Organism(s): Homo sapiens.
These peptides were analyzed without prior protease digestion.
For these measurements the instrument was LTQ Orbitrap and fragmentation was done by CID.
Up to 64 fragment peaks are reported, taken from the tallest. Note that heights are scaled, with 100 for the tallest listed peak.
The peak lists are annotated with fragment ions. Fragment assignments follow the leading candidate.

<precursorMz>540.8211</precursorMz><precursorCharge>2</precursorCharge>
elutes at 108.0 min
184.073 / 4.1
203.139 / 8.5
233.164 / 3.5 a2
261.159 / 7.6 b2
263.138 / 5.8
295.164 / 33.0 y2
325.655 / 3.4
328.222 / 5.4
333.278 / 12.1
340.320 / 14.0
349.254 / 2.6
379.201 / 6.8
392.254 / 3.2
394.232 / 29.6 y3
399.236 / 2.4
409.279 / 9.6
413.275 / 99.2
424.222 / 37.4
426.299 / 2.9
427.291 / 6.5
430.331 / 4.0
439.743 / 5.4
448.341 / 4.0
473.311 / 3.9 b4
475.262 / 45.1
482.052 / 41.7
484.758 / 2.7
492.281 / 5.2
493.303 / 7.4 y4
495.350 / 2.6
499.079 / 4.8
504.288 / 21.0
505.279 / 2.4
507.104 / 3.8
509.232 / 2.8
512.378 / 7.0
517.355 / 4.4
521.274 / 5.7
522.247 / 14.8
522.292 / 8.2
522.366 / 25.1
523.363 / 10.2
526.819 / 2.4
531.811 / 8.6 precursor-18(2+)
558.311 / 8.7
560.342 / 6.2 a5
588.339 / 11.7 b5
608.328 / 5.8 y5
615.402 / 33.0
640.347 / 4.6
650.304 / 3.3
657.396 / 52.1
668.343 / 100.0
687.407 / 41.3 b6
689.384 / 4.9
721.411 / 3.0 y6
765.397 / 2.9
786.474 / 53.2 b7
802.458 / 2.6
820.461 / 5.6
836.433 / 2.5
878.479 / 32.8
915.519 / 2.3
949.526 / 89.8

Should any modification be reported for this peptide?
None.

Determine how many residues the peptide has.
9 residues long.

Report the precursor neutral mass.
(m/z − 1.00728) × 2 = 1079.628 Da.

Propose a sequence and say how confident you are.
{"FLVLDVVYL": 0.99}

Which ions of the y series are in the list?
y2, y3, y4, y5 and y6.